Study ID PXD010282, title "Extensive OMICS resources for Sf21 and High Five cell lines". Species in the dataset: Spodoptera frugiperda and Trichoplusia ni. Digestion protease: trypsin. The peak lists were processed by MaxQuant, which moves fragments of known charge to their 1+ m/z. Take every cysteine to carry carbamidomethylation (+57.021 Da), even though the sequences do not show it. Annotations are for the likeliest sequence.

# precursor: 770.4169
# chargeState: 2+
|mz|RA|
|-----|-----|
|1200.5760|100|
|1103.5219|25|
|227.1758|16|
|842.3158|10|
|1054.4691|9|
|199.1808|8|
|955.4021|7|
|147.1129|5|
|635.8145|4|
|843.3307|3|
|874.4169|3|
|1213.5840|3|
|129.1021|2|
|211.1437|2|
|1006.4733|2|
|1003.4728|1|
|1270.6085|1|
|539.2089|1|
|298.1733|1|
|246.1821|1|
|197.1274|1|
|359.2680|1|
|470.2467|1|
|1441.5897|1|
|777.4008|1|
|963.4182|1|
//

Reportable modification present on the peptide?
Negative.

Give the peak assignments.
147.11 y1, 246.18 y2, 359.27 y3, 777.40 y7, 1006.47 y9, 1103.52 y10, 1200.58 y11, 227.18 b2, 129.10 y1-18, 874.42 y8-18, 199.18 a2, 211.14 int(LP), 539.21 int(PPNDD)

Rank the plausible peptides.
ILLPPNDDTSDLVK, secure, 99%

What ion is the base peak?
What appears at m/z 1200.5760 is y11, namely the last 11 residues (PPNDDTSDLVK), charge 1+.

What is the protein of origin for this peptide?
Vigilin-like (LOC113506981, A0A7E5WZK8, Trichoplusia ni), residues 982 to 995 (shared; other genes: 1).

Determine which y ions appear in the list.
y1, y2, y3, y7, y9, y10 and y11.

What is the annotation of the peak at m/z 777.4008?
It is y7 at m/z 777.4008: the last 7 residues (DTSDLVK), charge 1+.